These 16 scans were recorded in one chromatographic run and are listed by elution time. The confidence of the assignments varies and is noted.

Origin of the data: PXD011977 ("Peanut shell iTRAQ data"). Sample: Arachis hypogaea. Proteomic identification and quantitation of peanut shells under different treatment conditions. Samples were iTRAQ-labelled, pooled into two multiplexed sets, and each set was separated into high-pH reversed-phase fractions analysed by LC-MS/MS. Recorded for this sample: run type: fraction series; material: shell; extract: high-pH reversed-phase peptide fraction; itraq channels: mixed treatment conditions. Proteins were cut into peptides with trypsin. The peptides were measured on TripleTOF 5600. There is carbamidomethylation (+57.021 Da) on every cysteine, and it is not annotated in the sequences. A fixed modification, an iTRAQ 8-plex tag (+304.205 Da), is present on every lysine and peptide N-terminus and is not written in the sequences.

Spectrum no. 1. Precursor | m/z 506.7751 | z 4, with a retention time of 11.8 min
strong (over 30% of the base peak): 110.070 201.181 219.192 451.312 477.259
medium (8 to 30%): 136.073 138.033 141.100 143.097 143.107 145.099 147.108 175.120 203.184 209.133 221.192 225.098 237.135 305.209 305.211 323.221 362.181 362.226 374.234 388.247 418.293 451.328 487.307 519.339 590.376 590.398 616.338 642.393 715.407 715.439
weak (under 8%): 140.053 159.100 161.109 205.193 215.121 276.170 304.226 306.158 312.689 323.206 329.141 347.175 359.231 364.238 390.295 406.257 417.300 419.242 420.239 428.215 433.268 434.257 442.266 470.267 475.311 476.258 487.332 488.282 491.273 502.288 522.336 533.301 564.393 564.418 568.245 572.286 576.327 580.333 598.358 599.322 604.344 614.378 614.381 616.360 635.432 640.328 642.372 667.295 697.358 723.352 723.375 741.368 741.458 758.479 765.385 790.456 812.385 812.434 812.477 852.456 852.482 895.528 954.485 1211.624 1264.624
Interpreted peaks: 175.120 is y1 +R; 488.282 is y4 +EAI; 616.338 is y5 +Q; 715.407 is y6 +V; 852.456 is y7 +H; 1211.624 is y10 +TEE; 428.215 is y11(3+) +A; 418.293 is b1 +L; 642.393 is b3 +SH; 741.458 is b4 +V; 470.267 is y4-H2O; 599.322 is y5-NH3; 1264.624 is y11-H2O; 312.689 is b3-H2O(2+); 362.226 is b4-H2O(2+); 895.528 is b6-H2O; 390.295 is a1; 614.381 is a3; 110.070 is imm. H; 305.211 is intact tag
Rank 1: LSHVATEEHVQEAIR with an M+1 precursor
Chance of being right: 0.95

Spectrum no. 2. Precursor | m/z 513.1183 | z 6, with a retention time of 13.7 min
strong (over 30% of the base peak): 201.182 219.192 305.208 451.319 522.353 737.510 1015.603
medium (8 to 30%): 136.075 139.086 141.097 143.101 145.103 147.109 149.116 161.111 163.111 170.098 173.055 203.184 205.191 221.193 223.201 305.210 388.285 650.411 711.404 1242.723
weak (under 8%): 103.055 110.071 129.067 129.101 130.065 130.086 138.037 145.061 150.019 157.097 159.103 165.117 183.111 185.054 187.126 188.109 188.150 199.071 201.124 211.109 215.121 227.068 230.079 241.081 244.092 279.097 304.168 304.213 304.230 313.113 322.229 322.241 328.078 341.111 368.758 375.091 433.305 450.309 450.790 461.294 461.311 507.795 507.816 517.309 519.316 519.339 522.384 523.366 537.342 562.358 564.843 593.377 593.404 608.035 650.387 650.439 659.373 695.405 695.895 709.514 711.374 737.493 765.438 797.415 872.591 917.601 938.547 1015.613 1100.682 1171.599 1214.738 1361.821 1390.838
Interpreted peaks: 451.319 is y1 +K; 522.353 is y2 +A; 650.411 is y4 +GA; 765.438 is y5 +N[Deamidated]; 737.510 is b1 +K; 450.790 is b2(2+) +Y; 1015.603 is b3 +D; 564.843 is b4(2+) +L; 1242.723 is b5 +N; 695.405 is b6(2+) +F; 608.035 is b7(3+) +K; 433.305 is y1-H2O; 709.514 is a1; 1214.738 is a5; 244.092 is internal N[Deamidated]GA; 136.075 is imm. Y; 305.210 is intact tag
Rank 1: KYDLNFKEEN[Deamidated]NN[Deamidated]GAAK
Chance of being right: 0.35
Runners-up: KYDLNFKEENN[Deamidated]N[Deamidated]GAAK, 0.35; KYDLNFKEENNN[Deamidated]GAAK with an M+1 precursor, 0.20

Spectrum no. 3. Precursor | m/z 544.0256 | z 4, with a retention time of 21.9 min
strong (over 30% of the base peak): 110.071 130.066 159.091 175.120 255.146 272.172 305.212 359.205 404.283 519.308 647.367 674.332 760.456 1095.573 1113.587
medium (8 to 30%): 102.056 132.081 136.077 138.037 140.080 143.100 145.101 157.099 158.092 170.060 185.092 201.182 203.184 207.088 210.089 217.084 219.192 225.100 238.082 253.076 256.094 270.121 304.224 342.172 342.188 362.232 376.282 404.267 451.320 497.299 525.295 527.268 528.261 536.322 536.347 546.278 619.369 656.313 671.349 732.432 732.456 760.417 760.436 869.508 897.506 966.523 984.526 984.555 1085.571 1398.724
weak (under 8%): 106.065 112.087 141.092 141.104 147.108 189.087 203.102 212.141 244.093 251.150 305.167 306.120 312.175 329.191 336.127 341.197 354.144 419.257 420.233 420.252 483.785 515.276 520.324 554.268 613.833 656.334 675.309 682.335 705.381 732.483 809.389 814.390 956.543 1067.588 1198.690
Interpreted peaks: 175.120 is y1 +R; 272.172 is y2 +P; 359.205 is y3 +S; 674.332 is y5 +EW; 404.283 is b1 +V; 519.308 is b2 +D; 647.367 is b3 +Q; 760.456 is b4 +L; 897.506 is b5 +H; 984.555 is b6 +S; 1113.587 is b7 +E; 613.833 is b8(2+) +I; 671.349 is b9(2+) +N[Deamidated]; 1398.724 is b10 +G; 158.092 is y1-NH3; 255.146 is y2-NH3; 341.197 is y3-H2O; 342.172 is y3-NH3; 527.268 is y4-H2O; 528.261 is y4-NH3; 656.313 is y5-H2O; 814.390 is y7-H2O; 966.523 is b6-H2O; 1095.573 is b7-H2O; 376.282 is a1; 619.369 is a3; 732.456 is a4; 157.099 is internal SP-CO; 185.092 is internal SP; 189.087 is internal SE-CO; 207.088 is internal HS-H2O; 217.084 is internal SE; 225.100 is internal HS; 244.093 is internal DQ; 251.150 is internal LH; 354.144 is internal HSE; 102.056 is imm. E; 110.071 is imm. H; 112.087 is imm. R-NH3; 159.091 is imm. W; 305.212 is intact tag
Rank 1: VDQLHSEIN[Deamidated]GTEWSPR
Chance of being right: 0.90

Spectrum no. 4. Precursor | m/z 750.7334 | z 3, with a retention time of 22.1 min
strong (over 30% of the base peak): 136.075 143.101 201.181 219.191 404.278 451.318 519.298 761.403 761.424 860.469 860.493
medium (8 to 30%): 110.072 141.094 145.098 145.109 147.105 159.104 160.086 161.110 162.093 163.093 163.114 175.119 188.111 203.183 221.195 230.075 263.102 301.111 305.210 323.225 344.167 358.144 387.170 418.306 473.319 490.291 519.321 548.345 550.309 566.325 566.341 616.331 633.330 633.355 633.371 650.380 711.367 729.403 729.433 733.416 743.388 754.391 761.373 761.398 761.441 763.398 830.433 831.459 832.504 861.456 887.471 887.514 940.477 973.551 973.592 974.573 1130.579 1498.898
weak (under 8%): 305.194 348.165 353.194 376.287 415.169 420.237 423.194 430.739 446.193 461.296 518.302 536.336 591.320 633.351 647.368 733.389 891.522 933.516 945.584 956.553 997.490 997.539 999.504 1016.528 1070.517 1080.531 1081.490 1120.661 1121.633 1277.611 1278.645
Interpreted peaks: 451.318 is y1 +K; 566.341 is y2 +D; 729.403 is y3 +Y; 887.471 is y5 +GT; 1277.611 is y8 +FDQ; 404.278 is b1 +V; 519.298 is b2 +N[Deamidated]; 633.351 is b3 +N; 761.403 is b4 +Q; 860.469 is b5 +V; 973.551 is b6 +L; 997.539 is y6-H2O; 616.331 is b3-NH3; 743.388 is b4-H2O; 376.287 is a1; 301.111 is internal DQG; 136.075 is imm. Y; 305.210 is intact tag
Rank 1: VN[Deamidated]NQVLFDQGTYDK
Chance of being right: 0.95

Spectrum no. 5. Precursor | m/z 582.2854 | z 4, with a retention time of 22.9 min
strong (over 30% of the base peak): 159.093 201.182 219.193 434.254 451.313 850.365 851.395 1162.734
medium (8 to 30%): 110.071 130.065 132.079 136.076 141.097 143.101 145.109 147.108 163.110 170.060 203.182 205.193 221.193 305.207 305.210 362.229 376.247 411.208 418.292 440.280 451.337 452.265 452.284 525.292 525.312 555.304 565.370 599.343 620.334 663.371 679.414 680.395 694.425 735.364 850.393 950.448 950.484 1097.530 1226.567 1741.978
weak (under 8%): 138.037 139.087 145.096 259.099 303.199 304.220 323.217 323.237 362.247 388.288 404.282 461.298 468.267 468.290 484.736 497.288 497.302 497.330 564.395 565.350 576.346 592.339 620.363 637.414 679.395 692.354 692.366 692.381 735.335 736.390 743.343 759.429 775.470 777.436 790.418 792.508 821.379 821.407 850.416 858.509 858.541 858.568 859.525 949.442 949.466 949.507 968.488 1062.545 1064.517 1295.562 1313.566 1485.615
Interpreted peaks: 451.313 is y1 +K; 694.425 is y3 +GW; 468.267 is b1 +Y; 555.304 is b2 +S; 692.366 is b3 +H; 821.407 is b4 +E; 411.208 is b4(2+); 968.488 is b5 +F; 484.736 is b5(2+); 1097.530 is b6 +E; 1226.567 is b7 +E; 1485.615 is b10 +SN[Deamidated]G; 620.363 is y2-NH3; 950.484 is b5-H2O; 1295.562 is b8-H2O; 440.280 is a1; 110.071 is imm. H; 136.076 is imm. Y; 159.093 is imm. W; 305.210 is intact tag
Rank 1: YSHEFEESN[Deamidated]GFGWK
Chance of being right: 0.85

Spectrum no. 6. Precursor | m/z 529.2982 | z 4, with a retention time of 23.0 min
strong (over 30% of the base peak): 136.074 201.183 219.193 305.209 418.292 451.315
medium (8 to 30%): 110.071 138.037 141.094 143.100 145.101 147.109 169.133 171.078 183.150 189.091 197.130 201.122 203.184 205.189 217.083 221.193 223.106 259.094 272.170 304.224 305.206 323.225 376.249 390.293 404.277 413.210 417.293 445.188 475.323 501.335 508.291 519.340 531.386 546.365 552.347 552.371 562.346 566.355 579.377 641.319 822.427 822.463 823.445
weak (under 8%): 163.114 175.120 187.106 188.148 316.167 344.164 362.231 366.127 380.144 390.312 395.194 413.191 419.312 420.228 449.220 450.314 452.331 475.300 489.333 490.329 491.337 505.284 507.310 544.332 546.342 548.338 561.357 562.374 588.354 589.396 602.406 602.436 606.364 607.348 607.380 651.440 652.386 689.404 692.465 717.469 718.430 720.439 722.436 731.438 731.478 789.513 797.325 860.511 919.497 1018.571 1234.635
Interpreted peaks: 451.315 is y1 +K; 552.371 is y2 +T; 651.440 is y3 +V; 418.292 is b1 +I; 519.340 is b2 +T; 606.364 is b3 +S; 822.463 is b5 +TD; 919.497 is b6 +P; 1018.571 is b7 +V; 1234.635 is b9 +TD; 501.335 is b2-H2O; 588.354 is b3-H2O; 689.404 is b4-H2O; 390.293 is a1; 491.337 is a2; 445.188 is internal TDID; 305.209 is intact tag
Rank 1: ITSTDPVTDIDVTK with an M+1 precursor
Chance of being right: 0.99

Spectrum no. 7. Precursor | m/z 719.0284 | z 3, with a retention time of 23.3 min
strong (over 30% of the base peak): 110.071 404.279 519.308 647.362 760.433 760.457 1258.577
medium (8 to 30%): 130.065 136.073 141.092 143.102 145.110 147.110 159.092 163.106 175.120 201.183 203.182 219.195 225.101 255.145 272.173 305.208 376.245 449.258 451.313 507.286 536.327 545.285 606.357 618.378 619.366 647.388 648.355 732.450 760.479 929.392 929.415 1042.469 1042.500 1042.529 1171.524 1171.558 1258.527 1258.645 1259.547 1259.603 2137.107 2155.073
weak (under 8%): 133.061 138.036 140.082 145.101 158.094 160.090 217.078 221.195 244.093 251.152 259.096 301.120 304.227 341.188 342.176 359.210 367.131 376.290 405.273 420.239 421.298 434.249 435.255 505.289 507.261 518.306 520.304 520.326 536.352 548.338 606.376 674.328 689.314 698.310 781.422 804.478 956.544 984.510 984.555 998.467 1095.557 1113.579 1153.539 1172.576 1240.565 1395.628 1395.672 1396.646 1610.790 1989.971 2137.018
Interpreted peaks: 175.120 is y1 +R; 272.173 is y2 +P; 359.210 is y3 +S; 545.285 is y4 +W; 674.328 is y5 +E; 929.415 is y8 +N[Ammonia-loss]GT; 1042.500 is y9 +I; 1171.524 is y10 +E; 1258.577 is y11 +S; 1395.628 is y12 +H; 698.310 is y12(2+); 404.279 is b1 +V; 519.308 is b2 +D; 647.362 is b3 +Q; 760.457 is b4 +L; 449.258 is b5(2+) +H; 984.555 is b6 +S; 1113.579 is b7 +E; 1610.790 is b12; 158.094 is y1-NH3; 255.145 is y2-NH3; 341.188 is y3-H2O; 342.176 is y3-NH3; 1153.539 is y10-H2O; 1240.565 is y11-H2O; 689.314 is y12-H2O(2+); 1095.557 is b7-H2O; 376.290 is a1; 619.366 is a3; 956.544 is a6; 2155.073 is parent; 225.101 is internal HS; 244.093 is internal DQ; 251.152 is internal LH; 110.071 is imm. H; 159.092 is imm. W
Rank 1: VDQLHSEIN[Ammonia-loss]GTEWSPR
Chance of being right: 0.70

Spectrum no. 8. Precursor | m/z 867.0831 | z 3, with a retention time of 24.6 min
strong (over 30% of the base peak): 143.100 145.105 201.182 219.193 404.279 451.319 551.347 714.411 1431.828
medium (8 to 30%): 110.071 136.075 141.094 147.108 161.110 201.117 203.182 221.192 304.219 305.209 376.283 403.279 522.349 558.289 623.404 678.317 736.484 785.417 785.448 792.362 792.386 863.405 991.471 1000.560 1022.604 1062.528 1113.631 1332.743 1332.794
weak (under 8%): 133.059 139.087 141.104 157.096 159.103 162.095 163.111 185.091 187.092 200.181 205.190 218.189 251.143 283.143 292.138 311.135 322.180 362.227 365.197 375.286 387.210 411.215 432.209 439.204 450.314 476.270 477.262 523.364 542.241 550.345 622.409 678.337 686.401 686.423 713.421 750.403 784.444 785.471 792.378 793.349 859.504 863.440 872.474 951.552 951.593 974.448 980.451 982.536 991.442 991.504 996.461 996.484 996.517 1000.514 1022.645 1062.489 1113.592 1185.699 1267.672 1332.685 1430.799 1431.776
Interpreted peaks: 133.059 is y1 +N; 558.289 is y6; 996.484 is y10; 477.262 is b2 +GN[Deamidated]; 678.337 is b4 +SN; 792.378 is b5 +N; 863.405 is b6 +A; 991.471 is b7 +Q; 1062.528 is b8 +A; 974.448 is b7-NH3; 110.071 is imm. H
Rank 1: GN[Deamidated]SNNAQAPSIEDPGHFPTLGGN
Chance of being right: 0.20
Runners-up: GNSN[Deamidated]NAQAPSIEDPGHFPTLGGN, 0.05

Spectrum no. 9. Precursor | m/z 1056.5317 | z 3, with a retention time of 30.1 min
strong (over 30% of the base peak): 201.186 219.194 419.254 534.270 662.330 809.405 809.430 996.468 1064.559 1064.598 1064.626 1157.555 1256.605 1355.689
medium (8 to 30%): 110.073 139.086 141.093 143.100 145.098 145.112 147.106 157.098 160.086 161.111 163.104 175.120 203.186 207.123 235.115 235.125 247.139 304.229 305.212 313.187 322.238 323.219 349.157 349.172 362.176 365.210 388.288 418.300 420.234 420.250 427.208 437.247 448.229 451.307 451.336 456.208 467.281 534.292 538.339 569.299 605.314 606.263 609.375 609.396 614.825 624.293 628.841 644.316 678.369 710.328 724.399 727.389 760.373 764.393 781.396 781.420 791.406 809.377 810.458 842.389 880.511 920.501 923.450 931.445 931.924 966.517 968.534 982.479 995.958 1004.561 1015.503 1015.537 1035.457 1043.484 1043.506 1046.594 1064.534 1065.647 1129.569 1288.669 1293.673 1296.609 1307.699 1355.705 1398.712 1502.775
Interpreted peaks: 609.396 is y3 +ASK; 880.511 is y6 +GVD; 1064.598 is y8 +PS; 420.234 is b1 +N[Deamidated]; 534.292 is b2 +N; 605.314 is b3 +A; 662.330 is b4 +G; 809.405 is b5 +F; 1043.506 is b7 +PH; 1157.555 is b8 +N; 1355.705 is b10 +VV; 1502.775 is b11 +F; 931.445 is b14(2+) +DED; 995.958 is b15(2+) +E; 1046.594 is y8-H2O; 791.406 is b5-H2O; 1043.484 is b16-H2O(2+); 781.420 is a5; 1129.569 is a8; 313.187 is internal NVV; 448.229 is internal PHNV; 456.208 is internal PSGVD; 110.073 is imm. H; 305.212 is intact tag
Rank 1: N[Deamidated]NAGFPHNVVFDEDEIPSGVDASK
Chance of being right: 0.50
Runners-up: NN[Deamidated]AGFPHNVVFDEDEIPSGVDASK, 0.50

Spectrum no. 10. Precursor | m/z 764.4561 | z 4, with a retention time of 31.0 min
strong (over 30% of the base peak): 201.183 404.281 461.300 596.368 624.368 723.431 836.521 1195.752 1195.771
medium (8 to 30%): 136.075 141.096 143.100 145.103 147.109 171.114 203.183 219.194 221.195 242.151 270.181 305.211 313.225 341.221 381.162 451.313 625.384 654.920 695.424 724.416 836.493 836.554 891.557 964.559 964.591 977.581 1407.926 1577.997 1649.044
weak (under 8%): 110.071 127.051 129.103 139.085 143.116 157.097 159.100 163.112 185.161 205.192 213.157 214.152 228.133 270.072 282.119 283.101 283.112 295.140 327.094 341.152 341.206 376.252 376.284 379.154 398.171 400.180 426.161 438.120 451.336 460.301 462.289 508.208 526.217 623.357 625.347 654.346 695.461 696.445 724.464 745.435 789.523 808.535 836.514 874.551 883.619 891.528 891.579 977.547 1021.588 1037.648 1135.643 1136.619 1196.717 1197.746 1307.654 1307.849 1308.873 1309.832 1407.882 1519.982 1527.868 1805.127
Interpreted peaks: 451.313 is y1 +K; 883.619 is y2 +K; 1195.752 is y5 +PNT; 654.920 is y6(2+) +L; 1407.926 is y7 +V; 1577.997 is y9 +GI; 789.523 is y9(2+); 1649.044 is y10 +A; 874.551 is y11(2+) +V; 1805.127 is y12 +G; 404.281 is b1 +V; 461.300 is b2 +G; 624.368 is b3 +Y; 723.431 is b4 +V; 836.521 is b5 +I; 964.591 is b6 +Q; 1021.588 is b7 +G; 1135.643 is b8 +N; 695.461 is y7-H2O(2+); 376.284 is a1; 596.368 is a3; 129.103 is internal GV-CO; 143.116 is internal VA-CO; 157.097 is internal GV; 171.114 is internal VA; 213.157 is internal VI; 228.133 is internal GVA; 242.151 is internal IQ; 270.181 is internal GIV; 136.075 is imm. Y; 305.211 is intact tag
Rank 1: VGYVIQGNN[Deamidated]GVAGIVLPNTKK
Chance of being right: 0.55
Runners-up: VGYVIQGN[Deamidated]NGVAGIVLPNTKK, 0.30

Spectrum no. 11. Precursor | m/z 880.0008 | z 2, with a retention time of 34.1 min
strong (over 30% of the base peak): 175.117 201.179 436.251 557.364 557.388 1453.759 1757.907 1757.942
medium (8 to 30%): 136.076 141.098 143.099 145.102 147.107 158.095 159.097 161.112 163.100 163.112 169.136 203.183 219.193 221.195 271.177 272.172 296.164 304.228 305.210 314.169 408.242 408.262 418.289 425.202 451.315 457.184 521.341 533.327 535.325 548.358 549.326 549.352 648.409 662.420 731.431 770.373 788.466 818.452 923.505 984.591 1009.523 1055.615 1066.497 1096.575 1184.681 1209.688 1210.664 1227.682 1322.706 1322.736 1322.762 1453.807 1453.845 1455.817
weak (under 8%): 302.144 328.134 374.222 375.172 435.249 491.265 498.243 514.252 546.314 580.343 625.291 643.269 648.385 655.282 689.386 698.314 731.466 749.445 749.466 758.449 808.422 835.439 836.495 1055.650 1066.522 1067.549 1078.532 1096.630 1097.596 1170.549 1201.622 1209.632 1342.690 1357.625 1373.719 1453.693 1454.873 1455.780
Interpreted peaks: 175.117 is y1 +R; 557.388 is y5; 1009.523 is y9; 1096.575 is y10 +S; 1209.632 is y11 +L; 1322.736 is y12 +L; 436.251 is b1 +M; 662.420 is b3 +LL; 749.445 is b4 +S; 836.495 is b5 +S; 923.505 is b6 +S; 1201.622 is b8 +YD; 158.095 is y1-NH3; 271.177 is y2-NH3; 818.452 is y7-NH3; 1078.532 is y10-H2O; 731.431 is b4-H2O; 408.262 is a1; 521.341 is a2; 136.076 is imm. Y; 305.210 is intact tag
Rank 1: MLLSSSYDGVIIR with an M+1 precursor
Chance of being right: 0.99

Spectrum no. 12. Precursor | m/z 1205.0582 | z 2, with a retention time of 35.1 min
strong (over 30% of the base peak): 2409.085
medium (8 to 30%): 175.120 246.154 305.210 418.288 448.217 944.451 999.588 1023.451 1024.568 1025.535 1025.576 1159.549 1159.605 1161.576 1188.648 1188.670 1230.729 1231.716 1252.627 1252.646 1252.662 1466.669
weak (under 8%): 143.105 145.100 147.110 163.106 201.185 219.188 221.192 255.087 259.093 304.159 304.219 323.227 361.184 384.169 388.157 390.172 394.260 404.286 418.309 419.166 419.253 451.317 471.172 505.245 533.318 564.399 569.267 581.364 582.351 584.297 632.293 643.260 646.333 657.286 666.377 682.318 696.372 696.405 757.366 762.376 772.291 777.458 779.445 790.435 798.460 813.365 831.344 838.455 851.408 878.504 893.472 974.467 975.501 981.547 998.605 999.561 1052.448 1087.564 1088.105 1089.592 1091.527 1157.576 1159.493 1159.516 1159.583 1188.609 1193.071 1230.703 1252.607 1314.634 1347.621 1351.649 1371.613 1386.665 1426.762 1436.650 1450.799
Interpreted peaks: 175.120 is y1 +R; 246.154 is y2 +A; 361.184 is y3 +N[Deamidated]; 448.217 is y4 +S; 831.344 is y8; 944.451 is y9 +L; 581.364 is b2 +IY; 974.467 is b5 +DYD; 643.260 is y6-NH3
Rank 1: IYDYDVYNDLGNPDSN[Deamidated]AR
Chance of being right: 0.80

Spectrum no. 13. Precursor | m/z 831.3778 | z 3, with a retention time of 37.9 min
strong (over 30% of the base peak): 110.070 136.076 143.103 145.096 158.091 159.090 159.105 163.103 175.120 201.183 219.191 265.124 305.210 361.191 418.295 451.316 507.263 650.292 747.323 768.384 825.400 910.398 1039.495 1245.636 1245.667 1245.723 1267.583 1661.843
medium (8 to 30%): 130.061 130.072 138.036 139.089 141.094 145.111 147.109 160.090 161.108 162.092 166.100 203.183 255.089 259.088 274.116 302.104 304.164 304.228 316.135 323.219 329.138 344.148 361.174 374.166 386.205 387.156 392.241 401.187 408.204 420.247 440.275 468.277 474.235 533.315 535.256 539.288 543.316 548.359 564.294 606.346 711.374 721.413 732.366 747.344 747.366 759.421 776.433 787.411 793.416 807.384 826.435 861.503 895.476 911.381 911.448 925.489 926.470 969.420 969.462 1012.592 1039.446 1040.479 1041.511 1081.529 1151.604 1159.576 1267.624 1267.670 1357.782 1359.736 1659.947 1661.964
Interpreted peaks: 175.120 is y1 +R; 747.323 is y7; 374.166 is y7(2+); 910.398 is y8 +Y; 1039.446 is y9 +E; 392.241 is b1 +S; 507.263 is b2 +N[Deamidated]; 564.294 is b3 +G; 711.374 is b4 +F; 768.384 is b5 +G; 825.400 is b6 +G; 1039.495 is b8 +VD; 1267.624 is b10 +LD; 158.091 is y1-NH3; 807.384 is b6-H2O; 344.148 is internal DLD; 136.076 is imm. Y; 159.090 is imm. W; 305.210 is intact tag
Rank 1: SN[Deamidated]GFGGVDLDWEYPSSDADR
Chance of being right: 0.99

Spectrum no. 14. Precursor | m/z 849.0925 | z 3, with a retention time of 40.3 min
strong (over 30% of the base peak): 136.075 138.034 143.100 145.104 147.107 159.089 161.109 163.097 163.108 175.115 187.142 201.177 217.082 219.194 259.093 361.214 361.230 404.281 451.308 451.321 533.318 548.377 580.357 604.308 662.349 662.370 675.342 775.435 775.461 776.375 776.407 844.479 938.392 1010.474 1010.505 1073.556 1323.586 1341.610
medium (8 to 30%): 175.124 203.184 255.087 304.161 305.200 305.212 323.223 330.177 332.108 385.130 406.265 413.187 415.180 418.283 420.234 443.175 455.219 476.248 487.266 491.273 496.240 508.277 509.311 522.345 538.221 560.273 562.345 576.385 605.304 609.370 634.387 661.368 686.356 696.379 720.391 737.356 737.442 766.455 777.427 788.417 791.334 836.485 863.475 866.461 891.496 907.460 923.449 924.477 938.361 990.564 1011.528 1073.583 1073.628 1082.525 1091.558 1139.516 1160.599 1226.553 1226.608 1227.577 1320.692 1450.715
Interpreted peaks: 361.214 is y3 +SVR; 476.248 is y4 +N[Deamidated]; 604.308 is y5 +Q; 675.342 is y6 +A; 776.375 is y7 +T; 923.449 is y8 +F; 1010.505 is y9 +S; 1139.516 is y10 +E; 1226.553 is y11 +S; 1341.610 is y12 +D; 404.281 is b1 +V; 533.318 is b2 +E; 662.370 is b3 +E; 775.461 is b4 +I; 1323.586 is y12-H2O; 844.479 is b5-H2O; 1073.583 is b7-H2O; 332.108 is internal DSE; 305.212 is intact tag
Rank 1: VEEISQTIDSESFTAQN[Deamidated]SVR
Chance of being right: 0.98

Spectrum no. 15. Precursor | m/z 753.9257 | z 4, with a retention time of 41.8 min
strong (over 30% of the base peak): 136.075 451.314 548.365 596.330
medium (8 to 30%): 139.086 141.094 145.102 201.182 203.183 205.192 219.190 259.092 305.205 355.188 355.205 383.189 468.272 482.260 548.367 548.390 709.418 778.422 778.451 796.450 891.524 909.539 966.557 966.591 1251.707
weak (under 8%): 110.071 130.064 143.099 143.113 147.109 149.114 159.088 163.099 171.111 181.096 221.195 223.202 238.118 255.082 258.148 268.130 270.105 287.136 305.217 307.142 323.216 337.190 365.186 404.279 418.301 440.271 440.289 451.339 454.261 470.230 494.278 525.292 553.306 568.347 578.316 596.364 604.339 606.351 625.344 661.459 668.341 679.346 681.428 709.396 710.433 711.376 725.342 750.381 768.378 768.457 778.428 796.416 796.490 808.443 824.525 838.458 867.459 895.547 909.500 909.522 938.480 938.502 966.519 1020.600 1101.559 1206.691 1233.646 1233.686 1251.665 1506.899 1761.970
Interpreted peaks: 451.314 is y1 +K; 548.367 is y2 +P; 661.459 is y3 +L; 824.525 is y4 +Y; 895.547 is y5 +A; 468.272 is b1 +Y; 596.330 is b2 +Q; 709.418 is b3 +L; 796.450 is b4 +S; 909.539 is b5 +L; 966.557 is b6 +G; 1251.707 is b9 +PTS; 596.364 is y9-H2O(2+); 578.316 is b2-H2O; 778.451 is b4-H2O; 891.524 is b5-H2O; 1233.686 is b9-H2O; 440.289 is a1; 568.347 is a2; 681.428 is a3; 768.457 is a4; 287.136 is internal AASG; 482.260 is internal PN[Deamidated]GLV; 136.075 is imm. Y
Rank 1: YQLSLGPTSPN[Deamidated]GLVAASGVAYLPK
Chance of being right: 0.80
Runners-up: YQLSLGPTSPNGLVAASGVAYLPK with an M+1 precursor, 0.05

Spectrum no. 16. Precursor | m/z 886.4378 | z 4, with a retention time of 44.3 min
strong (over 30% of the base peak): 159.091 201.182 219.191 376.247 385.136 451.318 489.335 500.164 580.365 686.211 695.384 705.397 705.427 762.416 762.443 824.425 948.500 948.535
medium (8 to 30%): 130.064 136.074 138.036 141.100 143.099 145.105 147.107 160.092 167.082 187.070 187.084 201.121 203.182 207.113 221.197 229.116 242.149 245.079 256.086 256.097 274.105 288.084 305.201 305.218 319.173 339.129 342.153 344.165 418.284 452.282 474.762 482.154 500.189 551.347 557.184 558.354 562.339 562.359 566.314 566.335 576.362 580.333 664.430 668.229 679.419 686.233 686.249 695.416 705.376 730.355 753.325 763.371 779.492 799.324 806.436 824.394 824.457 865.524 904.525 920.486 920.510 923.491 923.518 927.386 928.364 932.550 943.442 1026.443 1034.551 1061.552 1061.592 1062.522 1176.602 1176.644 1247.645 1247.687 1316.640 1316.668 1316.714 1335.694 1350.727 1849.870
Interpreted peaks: 451.318 is y1 +K; 580.365 is y2 +E; 695.384 is y3 +D; 824.425 is y4 +E; 923.491 is y5 +V; 1350.727 is y9; 376.247 is b1 +A; 489.335 is b2 +I; 576.362 is b3 +S; 705.397 is b4 +E; 762.443 is b5 +G; 948.500 is b6 +W; 1061.592 is b7 +L; 1176.602 is b8 +D; 1247.645 is b9 +A; 562.359 is y2-H2O; 1034.551 is y6-NH3; 558.354 is b3-H2O; 1316.668 is b10-H2O; 920.510 is a6; 159.091 is imm. W; 160.092 is imm. W isotope
Rank 1: AISEGWLDASFVNPNGDN[Deamidated]GEIQVEDEK
Chance of being right: 0.40
Runners-up: AISEGWLDASFVNPN[Deamidated]GDNGEIQVEDEK, 0.40; AISEGWLDASFVN[Deamidated]PNGDNGEIQVEDEK, 0.10